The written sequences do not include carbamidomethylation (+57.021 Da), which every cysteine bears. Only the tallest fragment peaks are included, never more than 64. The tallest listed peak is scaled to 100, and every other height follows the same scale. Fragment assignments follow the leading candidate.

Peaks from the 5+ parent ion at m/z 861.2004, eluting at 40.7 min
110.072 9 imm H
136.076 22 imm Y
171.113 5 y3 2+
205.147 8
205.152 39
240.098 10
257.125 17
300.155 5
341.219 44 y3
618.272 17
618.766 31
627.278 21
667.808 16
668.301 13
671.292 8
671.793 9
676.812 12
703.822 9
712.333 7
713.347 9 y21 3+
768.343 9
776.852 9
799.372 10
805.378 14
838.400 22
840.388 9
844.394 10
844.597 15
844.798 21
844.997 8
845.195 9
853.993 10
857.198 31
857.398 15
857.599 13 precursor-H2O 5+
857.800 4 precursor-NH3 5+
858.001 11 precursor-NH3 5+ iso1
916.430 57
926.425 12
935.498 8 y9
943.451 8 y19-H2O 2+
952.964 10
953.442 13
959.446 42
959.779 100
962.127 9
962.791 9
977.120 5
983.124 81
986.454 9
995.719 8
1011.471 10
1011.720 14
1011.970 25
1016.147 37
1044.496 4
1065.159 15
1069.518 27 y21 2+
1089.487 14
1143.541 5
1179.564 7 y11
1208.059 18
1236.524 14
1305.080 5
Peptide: SSSTKVKDEYM[+15.9949]VAEYAVEMPHSSVGGSHLEDASGEIHPPK, 50%; else SSSTKVKDEYMVAEYAVEM[+15.9949]PHSSVGGSHLEDASGEIHPPK, 10%

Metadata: Derived from Homo sapiens. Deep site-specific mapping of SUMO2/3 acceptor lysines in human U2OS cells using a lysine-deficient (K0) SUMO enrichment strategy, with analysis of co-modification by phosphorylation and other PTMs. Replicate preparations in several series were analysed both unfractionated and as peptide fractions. Experimental condition: strain: U2OS; material: cells; method: Q Exactive HF; fraction: F2. Fragmentation was done with HCD.